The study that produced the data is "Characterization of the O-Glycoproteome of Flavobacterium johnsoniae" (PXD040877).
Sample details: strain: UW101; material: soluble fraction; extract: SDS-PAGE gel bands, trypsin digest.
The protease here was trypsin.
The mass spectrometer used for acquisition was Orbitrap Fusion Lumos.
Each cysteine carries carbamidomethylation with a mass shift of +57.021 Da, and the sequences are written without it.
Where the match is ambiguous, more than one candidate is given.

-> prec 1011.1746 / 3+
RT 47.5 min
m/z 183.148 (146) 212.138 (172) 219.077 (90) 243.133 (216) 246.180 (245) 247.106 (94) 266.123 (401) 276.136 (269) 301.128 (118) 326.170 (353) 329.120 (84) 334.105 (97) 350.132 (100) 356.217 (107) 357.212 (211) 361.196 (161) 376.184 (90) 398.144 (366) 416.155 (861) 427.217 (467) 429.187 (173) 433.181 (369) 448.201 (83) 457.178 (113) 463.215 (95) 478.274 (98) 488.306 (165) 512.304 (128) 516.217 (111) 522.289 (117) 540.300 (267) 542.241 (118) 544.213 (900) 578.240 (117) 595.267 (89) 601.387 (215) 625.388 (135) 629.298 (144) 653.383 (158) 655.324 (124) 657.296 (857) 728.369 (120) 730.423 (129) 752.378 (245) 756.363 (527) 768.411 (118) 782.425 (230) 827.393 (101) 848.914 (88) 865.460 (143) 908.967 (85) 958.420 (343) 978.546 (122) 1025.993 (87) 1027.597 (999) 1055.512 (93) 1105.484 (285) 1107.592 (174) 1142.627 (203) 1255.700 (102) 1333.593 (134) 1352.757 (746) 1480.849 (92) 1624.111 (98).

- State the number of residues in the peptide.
  Its length is 26 residues.

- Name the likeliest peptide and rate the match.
  DYHQLVSDFLDAM(ox)KPLDPSLELLEVK
Chance of being right: 99%
Lower-ranked matches: none

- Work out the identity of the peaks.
  246.180 [y2] | 488.306 [y4] | 601.387 [y5] | 730.423 [y6] | 1027.597 [y9] | 1142.627 [y10] | 1255.700 [y11] | 1352.757 [y12] | 1480.849 [y13] | 416.155 [b3] | 544.213 [b4] | 657.296 [b5] | 756.363 [b6] | 958.420 [b8] | 1105.484 [b9] | 1333.593 [b11] | 357.212 [y3-18] | 398.144 [b3-18] | 516.217 [a4] | 629.298 [a5] | 728.369 [a6] | 219.077 [AM(ox) internal] | 243.133 [LE internal] | 266.123 [HQ internal] | 276.136 [M(ox)K internal] | 301.128 [YH internal] | 326.170 [PLD internal] | 334.105 [DAM(ox) internal] | 350.132 [SDF internal] | 356.217 [LEL internal] | 376.184 [DFL internal] | 427.217 [PSLE internal] | 429.187 [YHQ internal] | 463.215 [SDFL internal] | 478.274 [HQLV internal] | 540.300 [PSLEL internal] | 653.383 [PSLELL internal]